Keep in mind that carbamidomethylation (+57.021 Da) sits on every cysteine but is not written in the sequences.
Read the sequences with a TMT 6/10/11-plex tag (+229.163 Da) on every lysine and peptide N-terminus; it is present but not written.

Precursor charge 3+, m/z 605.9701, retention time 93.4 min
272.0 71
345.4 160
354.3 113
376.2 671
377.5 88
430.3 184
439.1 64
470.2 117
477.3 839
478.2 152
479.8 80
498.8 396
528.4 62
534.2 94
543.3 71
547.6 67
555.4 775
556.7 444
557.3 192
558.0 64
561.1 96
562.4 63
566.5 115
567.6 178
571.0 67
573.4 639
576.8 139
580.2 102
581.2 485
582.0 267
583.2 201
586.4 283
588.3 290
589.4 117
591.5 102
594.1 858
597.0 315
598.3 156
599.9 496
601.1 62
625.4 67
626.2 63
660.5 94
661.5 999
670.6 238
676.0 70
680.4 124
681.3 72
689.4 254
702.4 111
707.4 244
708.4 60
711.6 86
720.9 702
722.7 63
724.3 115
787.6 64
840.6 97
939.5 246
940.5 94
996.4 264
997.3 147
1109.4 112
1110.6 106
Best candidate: GS[+79.9663]PECVGLTETK, firm, 99%
Molecular formula: C68[13C]8H129N16[15N]2O28PS; Mass error: -0.4 ppm; Share of listed intensity explained: 65%; Bond coverage: 6 of 11; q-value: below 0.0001; From protein: Stromal interaction molecule 2 (Stim2, P83093); Residues: 649-660; Species: Mus musculus; Order not shown by the fragments: G1-E4, C5-V6, T9-E10
Annotated peaks: 354.3 y4^2+, 376.2 y1, 430.3 y6-H2O^2+, 439.1 y6^2+, 470.2 b6^2+, 477.3 y2, 478.2 y2 M+1, 479.8 y7-H2O^2+, 498.8 b7^2+, 555.4 b8^2+, 556.7 b9-H3PO4^2+, 573.4 precursor-H3PO4^3+, 588.3 y3-H2O, 589.4 y3-H2O M+1, 597.0 b9-H2O^2+, 599.9 precursor-H2O^3+, 661.5 b10-H2O^2+, 670.6 b10^2+, 680.4 b4, 681.3 b4 M+1, 689.4 y4-H2O, 707.4 y4, 708.4 y4 M+1, 720.9 b11^2+, 939.5 b6, 940.5 b6 M+1, 996.4 b7, 997.3 b7 M+1, 1109.4 b8

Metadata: The sample was taken from Mus musculus. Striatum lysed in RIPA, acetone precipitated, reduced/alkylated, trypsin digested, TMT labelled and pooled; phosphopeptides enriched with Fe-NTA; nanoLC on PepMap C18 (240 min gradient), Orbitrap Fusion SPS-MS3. Sample conditions: material: striatum; treatment: L-DOPA; extract: phosphopeptide enrichment (Fe-NTA). Proteins were subjected to digestion with trypsin. Spectra were acquired by CID fragmentation; the instrument was Orbitrap Fusion. Fragments were measured at unit resolution, so match them within 0.5 m/z.